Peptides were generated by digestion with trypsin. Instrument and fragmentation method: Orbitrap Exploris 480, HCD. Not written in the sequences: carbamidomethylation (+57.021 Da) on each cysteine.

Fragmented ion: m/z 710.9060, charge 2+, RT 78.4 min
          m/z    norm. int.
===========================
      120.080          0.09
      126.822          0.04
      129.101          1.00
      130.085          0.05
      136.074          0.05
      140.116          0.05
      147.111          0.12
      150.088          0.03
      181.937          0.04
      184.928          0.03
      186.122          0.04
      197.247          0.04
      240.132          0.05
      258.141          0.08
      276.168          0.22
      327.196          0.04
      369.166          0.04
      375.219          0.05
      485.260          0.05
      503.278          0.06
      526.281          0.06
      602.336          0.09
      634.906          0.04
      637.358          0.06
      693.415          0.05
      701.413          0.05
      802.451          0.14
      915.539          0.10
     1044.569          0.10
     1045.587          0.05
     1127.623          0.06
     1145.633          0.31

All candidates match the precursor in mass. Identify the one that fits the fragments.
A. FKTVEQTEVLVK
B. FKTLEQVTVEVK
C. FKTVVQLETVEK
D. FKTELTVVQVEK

D

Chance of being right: 99%
Marked peaks: 147.111 is y1, 375.219 is y3, 503.278 is y4, 701.413 is y6, 802.451 is y7, 915.539 is y8, 1044.569 is y9, 1145.633 is y10, 637.358 is y11(2+), 276.168 is b2, 129.101 is y1-H2O, 130.085 is y1-NH3, 258.141 is y2-H2O, 485.260 is y4-H2O, 1127.623 is y10-H2O, 120.080 is imm(F)